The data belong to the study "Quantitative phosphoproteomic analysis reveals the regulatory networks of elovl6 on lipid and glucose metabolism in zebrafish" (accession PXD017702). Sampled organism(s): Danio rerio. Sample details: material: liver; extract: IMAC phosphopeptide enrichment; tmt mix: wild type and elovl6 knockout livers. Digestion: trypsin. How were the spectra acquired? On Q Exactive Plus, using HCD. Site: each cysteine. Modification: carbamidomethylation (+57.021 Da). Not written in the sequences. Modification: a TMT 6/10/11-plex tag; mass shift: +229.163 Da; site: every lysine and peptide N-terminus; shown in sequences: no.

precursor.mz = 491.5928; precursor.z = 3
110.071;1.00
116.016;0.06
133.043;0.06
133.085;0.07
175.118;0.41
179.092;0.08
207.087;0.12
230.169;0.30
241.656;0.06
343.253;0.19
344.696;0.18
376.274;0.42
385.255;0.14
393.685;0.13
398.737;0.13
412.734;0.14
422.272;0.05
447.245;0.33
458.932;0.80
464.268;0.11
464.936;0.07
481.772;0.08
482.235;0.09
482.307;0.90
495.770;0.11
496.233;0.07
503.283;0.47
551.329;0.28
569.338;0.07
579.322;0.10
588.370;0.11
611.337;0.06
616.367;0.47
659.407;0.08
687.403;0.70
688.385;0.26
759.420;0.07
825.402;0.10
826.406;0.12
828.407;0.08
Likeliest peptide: ICLAHS[+79.9663]PPLR
P(correct): 0.99
Lower-ranked matches: nothing close
Mods: phosphorylation on S6
Theoretical neutral mass: 1471.7574 Da
Intensity explained: 80%
Bonds covered: 8 of 9
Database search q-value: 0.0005
Source protein: Protein phosphatase 1 regulatory subunit 3C-B (ppp1r3cb, Q6P950)
Residues: 28-37
Protein's organism: Danio rerio
Neutral mass: 1471.757 Da
Order taken from the database: P8-L9
Explained peaks: y1 = 175.118, y3 = 385.255, y4 = 482.307, y4^2 = 241.656, y6^2 = 393.685, b1 = 343.253, b2 = 503.283, b3 = 616.367, b4 = 687.403, b5^2 = 412.734, b6^2 = 496.233, y5-H3PO4 = 551.329, y6-H3PO4 = 688.385, y6-H3PO4^2 = 344.696, y7-H3PO4 = 759.420, b6-H3PO4^2 = 447.245, b7-H3PO4^2 = 495.770, a3 = 588.370, a4 = 659.407, precursor-H3PO4^3 = 458.932, imm H = 110.071, imm C(cam) = 133.043, intact tag = 230.169